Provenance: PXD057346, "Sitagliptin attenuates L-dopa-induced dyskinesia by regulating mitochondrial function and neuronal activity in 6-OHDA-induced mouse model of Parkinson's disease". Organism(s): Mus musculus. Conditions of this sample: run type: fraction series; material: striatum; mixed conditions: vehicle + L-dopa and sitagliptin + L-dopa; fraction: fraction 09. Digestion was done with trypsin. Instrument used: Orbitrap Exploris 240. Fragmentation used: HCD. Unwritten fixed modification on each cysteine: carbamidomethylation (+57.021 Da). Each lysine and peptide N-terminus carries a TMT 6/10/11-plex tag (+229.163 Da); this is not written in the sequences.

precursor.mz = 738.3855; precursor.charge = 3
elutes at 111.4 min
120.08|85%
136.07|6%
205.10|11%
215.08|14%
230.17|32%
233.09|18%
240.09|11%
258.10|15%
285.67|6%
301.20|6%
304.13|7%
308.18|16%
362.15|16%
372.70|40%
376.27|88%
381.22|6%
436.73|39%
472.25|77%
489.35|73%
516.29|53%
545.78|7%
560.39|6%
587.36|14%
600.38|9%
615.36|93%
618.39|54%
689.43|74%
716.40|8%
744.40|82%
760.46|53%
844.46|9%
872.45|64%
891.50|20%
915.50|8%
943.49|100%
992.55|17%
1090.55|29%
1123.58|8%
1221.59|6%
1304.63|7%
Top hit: ATNVEQAFMTMAAEIK
How sure: 99%
Other possibilities: none
Formula: C91[13C]8H163N21[15N]2O29S2
Backbone bonds with an ion: 14 of 15
Precursor neutral mass: 2212.135 Da
Order not shown by the fragments: T2-N3
Annotation: [(120.08, "immonium F"), (205.10, "MT-CO internal"), (215.08, "MT-H2O internal"), (230.17, "whole tag"), (233.09, "MT internal"), (240.09, "EQ-H2O internal"), (258.10, "EQ internal"), (301.20, "b1"), (304.13, "TMA internal"), (376.27, "y1"), (489.35, "y2"), (516.29, "b3"), (587.36, "a4"), (600.38, "y3-H2O"), (615.36, "b4"), (618.39, "y3"), (689.43, "y4"), (716.40, "a5"), (744.40, "b5"), (760.46, "y5"), (844.46, "a6"), (872.45, "b6"), (891.50, "y6"), (915.50, "a7"), (943.49, "b7"), (992.55, "y7"), (1090.55, "b8"), (1123.58, "y8"), (1221.59, "b9"), (1304.63, "b10-H2O")]